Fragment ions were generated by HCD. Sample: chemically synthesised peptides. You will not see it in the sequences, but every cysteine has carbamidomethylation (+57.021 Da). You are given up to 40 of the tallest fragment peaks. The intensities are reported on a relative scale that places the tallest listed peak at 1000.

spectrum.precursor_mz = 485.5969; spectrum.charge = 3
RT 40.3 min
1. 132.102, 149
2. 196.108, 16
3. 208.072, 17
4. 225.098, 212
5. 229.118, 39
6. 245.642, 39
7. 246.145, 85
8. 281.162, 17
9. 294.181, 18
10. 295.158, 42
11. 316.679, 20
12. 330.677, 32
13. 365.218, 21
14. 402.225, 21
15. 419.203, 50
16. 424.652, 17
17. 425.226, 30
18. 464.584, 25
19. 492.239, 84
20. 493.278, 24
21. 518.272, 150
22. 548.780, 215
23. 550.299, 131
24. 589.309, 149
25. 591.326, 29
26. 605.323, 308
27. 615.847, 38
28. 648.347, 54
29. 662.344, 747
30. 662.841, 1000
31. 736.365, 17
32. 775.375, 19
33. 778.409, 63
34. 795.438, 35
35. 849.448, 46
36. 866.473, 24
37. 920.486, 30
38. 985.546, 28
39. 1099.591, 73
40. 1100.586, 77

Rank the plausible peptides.
SHPPVAADAHLLNL
Confidence in the match: firm
Other possibilities: none

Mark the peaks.
662.841 is b13(2+)+i; 662.344 is b13(2+); 605.323 is b12(2+); 548.780 is b11(2+); 225.098 is b2; 518.272 is b5; 132.102 is y1; 589.309 is b6; 246.145 is y2; 492.239 is b10(2+); 778.409 is y7-NH3; 419.203 is b4; 849.448 is y8-NH3; 295.158 is b6(2+); 229.118 is y2-NH3; 615.847 is y12(2+); 795.438 is y7; 330.677 is b7(2+); 920.486 is y9-NH3; 425.226 is y8-NH3(2+); 866.473 is y8; 365.218 is int(PPVA); 775.375 is b8; 294.181 is int(PPV)